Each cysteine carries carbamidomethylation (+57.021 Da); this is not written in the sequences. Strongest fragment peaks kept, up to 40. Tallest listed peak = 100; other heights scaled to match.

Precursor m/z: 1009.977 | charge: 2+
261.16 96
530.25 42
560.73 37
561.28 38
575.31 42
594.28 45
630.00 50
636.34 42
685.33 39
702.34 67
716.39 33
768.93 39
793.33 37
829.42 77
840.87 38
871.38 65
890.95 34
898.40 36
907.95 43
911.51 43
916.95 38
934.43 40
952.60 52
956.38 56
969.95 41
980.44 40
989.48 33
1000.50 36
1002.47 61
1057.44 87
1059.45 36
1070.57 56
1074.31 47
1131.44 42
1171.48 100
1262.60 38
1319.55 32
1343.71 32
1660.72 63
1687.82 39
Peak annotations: 1171.48: y10; 261.16: b2; 1057.44: y9; 871.38: y16-NH3^2+; 956.38: y8; 793.33: y14-NH3^2+
Sequence: LFVGGLNFNTDEQALEDH
Match probability: 0.60
Competing matches: none of these - 0.40

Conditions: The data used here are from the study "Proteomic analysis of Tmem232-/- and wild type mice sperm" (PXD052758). Sample organism: Mus musculus. The sample: material: sperm from caudal epididymis; time: 8 weeks old; multiplexed genotypes: Tmem232 knockout and wild type. Protease: trypsin. Mass spectrometer: timsTOF Pro. Where isotope peaks gave a fragment's charge, it was converted to its singly charged m/z.